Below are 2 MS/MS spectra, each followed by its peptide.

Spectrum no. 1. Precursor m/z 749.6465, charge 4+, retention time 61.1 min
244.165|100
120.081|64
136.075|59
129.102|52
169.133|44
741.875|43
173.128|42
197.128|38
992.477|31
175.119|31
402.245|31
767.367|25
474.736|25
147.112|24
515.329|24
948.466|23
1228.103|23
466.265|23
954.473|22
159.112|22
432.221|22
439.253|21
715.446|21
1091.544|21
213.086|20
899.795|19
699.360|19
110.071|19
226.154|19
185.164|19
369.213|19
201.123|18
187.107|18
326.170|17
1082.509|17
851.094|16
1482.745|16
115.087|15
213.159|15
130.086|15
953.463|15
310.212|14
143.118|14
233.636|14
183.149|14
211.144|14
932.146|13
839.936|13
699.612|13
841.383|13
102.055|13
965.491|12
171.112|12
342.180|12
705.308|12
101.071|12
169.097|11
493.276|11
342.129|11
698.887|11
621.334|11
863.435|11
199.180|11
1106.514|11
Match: HIADLAGNAEVILPVPAFNVINGGSHAGNK
Confidence: very likely
Modifications: none
Precursor mass error: -3.6 ppm
Backbone bonds with an ion: 9 of 29
Marked peaks:
ion	m/z
imm. E	102.055
imm. H	110.071
imm. F	120.081
y1-H2O	129.102
y1-NH3	130.086
y1	147.112
internal-LPV	310.212
b9++	432.221
b6	621.334
b14-H2O++	698.887
y15++	741.875
y17++	839.936
y9	841.383
b9	863.435
y10	954.473
b10	992.477
b11	1091.544
y15	1482.745

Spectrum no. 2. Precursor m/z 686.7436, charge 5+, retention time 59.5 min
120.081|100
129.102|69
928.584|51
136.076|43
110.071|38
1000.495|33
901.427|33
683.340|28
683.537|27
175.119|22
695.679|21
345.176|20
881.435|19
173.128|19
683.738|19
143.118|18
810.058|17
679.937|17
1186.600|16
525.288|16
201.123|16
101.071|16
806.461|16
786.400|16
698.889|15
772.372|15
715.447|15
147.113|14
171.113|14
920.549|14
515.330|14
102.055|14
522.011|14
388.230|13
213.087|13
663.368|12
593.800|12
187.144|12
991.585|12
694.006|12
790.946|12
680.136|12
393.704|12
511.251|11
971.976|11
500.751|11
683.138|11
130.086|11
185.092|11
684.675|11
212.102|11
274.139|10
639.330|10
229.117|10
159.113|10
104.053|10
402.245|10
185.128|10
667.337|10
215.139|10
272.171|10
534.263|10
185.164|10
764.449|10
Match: QTVEAMKTILDDLRTEDHFSVVDFNHNVR
Confidence: very likely
Modifications: none
Precursor mass error: +1.0 ppm
Backbone bonds with an ion: 12 of 28
Marked peaks:
ion	m/z
a1	101.071
imm. E	102.055
imm. M	104.053
imm. H	110.071
imm. F	120.081
internal-TV-CO	173.128
y1	175.119
internal-TI-CO	187.144
internal-TV	201.123
b2-H2O	212.102
b2-NH3	213.087
internal-TI	215.139
internal-VE	229.117
y3	388.230
y6++	393.704
y8++	500.751
b5-H2O	511.251
y4	525.288
y10++	593.800
y5	639.330
y11++	667.337
prec-H2O^5	683.138
prec-NH3^5	683.340
prec-NH3^5 isotope	683.537
prec-NH3^5 2nd isotope	683.738
y17+++	695.679
y6	786.400
y20+++	810.058
y22+++	881.435
y7	901.427
b17-NH3++	971.976
y8	1000.495
y10	1186.600

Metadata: The proteins underwent trypsin digestion. What were the spectra measured on? Q Exactive HF-X.